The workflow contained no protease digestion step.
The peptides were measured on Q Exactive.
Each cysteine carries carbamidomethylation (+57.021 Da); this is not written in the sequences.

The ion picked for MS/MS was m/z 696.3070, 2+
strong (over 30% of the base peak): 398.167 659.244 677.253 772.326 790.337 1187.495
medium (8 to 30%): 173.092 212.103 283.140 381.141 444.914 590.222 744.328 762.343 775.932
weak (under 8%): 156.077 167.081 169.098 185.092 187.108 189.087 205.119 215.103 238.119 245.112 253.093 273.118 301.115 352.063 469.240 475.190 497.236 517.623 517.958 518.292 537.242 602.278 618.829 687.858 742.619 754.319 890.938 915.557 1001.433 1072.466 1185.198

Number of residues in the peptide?
Residues: 13.

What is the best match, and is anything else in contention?
SSYHDSIPNADVS [99%]

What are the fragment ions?
205.12: y2 | 602.28: y6 | 475.19: b4 | 590.22: b5 | 677.25: b6 | 790.34: b7 | 1001.43: b9 | 1072.47: b10 | 1187.50: b11 | 187.11: y2-H2O | 659.24: b6-H2O | 772.33: b7-H2O | 762.34: a7 | 212.10: PN internal | 215.10: DV internal | 253.09: HD internal | 283.14: PNA internal | 301.12: NAD internal | 398.17: PNAD internal | 497.24: PNADV internal

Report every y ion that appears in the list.
y2 and y6.

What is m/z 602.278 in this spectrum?
m/z 602.278 represents y6, namely the last 6 residues (PNADVS), charge 1+.